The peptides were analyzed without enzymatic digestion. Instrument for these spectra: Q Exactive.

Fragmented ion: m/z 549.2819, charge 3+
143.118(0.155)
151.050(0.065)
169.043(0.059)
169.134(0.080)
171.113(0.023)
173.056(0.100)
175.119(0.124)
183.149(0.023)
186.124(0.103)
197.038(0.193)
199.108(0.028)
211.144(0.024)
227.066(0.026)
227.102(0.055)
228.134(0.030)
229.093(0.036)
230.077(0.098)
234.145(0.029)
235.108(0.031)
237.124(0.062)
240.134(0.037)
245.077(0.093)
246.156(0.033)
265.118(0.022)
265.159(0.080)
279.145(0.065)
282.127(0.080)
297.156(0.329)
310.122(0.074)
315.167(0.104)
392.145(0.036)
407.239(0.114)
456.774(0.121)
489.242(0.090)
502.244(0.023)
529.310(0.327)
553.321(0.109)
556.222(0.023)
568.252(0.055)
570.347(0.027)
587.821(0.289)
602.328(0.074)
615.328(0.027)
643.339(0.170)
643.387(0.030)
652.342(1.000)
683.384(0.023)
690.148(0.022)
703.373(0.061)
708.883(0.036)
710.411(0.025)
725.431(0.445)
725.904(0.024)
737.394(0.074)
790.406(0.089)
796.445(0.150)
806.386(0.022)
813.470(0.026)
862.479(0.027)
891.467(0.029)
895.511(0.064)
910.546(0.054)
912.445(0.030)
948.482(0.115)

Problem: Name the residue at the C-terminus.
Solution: R, that is, arginine.

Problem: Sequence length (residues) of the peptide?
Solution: It contains 16 residues.

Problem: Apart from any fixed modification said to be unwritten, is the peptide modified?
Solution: No, there is none to report.

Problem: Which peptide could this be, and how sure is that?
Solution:
* GDGIEDFVSGVPRAAR (very high)

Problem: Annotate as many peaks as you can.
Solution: y1 175.119, y2 246.156, y5 570.347, y8 813.470, y8++ 407.239, y9++ 456.774, y11++ 587.821, y12++ 652.342, y13++ 708.883, y14++ 737.394, b2 173.056, b3 230.077, y5-NH3 553.321, y8-NH3 796.445, y9-NH3 895.511, y12-H2O++ 643.339, int(GI-CO) 143.118, int(GI) 171.113, int(ED-H2O) 227.066, int(ED) 245.077, int(EDF) 392.145

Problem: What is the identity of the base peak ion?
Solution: The peak at m/z 652.342 comes from y12++, that is, the last 12 residues (EDFVSGVPRAAR), charge 2+.

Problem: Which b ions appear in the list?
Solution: b2 and b3.

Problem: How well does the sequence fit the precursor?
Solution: Calc. m/z 549.2813, error +1.1 ppm.

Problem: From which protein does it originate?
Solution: Integrin alpha-V (Itgav, P43406, Mus musculus), residues 263 to 278.